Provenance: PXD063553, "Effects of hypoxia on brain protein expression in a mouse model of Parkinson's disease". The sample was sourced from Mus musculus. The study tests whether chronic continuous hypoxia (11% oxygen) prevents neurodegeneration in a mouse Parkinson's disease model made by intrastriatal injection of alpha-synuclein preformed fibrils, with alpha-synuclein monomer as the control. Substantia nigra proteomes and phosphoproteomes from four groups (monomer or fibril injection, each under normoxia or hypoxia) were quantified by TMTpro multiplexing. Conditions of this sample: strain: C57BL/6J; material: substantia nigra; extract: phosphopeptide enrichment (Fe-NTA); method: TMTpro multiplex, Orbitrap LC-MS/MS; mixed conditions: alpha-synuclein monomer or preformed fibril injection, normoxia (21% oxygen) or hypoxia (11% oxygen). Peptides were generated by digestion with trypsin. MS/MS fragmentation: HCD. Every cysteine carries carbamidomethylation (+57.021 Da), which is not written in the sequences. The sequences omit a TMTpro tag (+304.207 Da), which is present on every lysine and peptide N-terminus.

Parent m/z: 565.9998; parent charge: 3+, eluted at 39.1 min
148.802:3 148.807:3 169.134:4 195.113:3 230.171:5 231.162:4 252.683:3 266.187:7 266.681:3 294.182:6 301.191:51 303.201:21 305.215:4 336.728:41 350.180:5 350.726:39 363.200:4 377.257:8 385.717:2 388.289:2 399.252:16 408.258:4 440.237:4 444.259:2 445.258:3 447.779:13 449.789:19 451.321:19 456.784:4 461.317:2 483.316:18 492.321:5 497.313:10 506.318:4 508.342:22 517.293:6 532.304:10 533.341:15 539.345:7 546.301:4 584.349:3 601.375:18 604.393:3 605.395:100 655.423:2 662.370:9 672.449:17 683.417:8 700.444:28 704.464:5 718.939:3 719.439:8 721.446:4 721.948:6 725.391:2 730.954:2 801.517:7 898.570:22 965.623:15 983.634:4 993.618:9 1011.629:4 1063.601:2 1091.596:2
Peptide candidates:
- RAS[+79.9663]VPPVPGK, 0.99
Modifications: phosphorylation on S3
Formula: C61[13C]14H129N16[15N]4O21P
Share of listed intensity explained: 65%
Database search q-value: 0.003
Source protein: Caskin-1 (Caskin1, Q6P9K8)
Taxon: Mus musculus
Fragment assignments: 195.11 is internal-PP, 231.16 is b(1)^2, 266.68 is b(2)^2, 294.18 is internal-VPP, 301.19 is b(3)-H3PO4^2, 303.20 is y(3)^2, 305.22 is cleaved tag, 350.18 is b(3)^2, 350.73 is b(4)-H3PO4^2, 399.25 is b(5)-H3PO4^2, 447.78 is b(6)-H3PO4^2, 449.79 is y(6)^2, 451.32 is y(1), 461.32 is b(1), 497.31 is b(7)-H3PO4^2, 508.34 is y(2), 533.34 is precursor-H3PO4^3, 546.30 is b(7)^2, 601.38 is b(3)-H3PO4, 605.40 is y(3), 700.44 is b(4)-H3PO4, 704.46 is y(4), 801.52 is y(5), 898.57 is y(6), 993.62 is b(7)-H3PO4, 1063.60 is a(7), 1091.60 is b(7)